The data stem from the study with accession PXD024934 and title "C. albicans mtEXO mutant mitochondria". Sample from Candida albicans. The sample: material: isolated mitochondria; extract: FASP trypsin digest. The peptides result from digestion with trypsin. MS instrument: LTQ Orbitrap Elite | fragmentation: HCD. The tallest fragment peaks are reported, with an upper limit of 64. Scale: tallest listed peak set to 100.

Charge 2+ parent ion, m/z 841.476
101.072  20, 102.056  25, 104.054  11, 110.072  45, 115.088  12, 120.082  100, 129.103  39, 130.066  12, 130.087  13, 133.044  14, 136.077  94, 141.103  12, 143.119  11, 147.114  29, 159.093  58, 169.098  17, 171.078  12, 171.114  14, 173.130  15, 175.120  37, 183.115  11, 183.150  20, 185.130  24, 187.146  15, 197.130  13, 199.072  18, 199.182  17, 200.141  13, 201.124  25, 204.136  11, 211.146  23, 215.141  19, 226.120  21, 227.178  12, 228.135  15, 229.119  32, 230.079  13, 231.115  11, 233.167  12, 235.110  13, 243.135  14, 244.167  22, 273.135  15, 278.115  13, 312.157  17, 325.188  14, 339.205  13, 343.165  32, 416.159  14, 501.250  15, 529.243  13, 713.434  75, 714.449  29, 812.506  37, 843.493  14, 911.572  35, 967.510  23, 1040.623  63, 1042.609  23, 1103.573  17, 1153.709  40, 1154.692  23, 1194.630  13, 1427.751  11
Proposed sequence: IDNWLEVVPQLISR (strong)
Modified residues: none
Chemical formula: C77H124N20O22
Calculated mass: 1680.9199 Da
Cleavages seen: 9 of 13
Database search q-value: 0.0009
Measured neutral mass: 1680.937 Da
Fragment assignments:
mz,ion
175.120,y(1)+
713.434,y(6)+
812.506,y(7)+
911.572,y(8)+
1040.623,y(9)+
1153.709,y(10)+
229.119,b(2)+
343.165,b(3)+
529.243,b(4)+
1194.630,b(10)+
201.124,a(2)+
501.250,a(4)+
325.188,int VPQ
339.205,int PQL
416.159,int DNW
101.072,imm. Q
102.056,imm. E
159.093,imm. W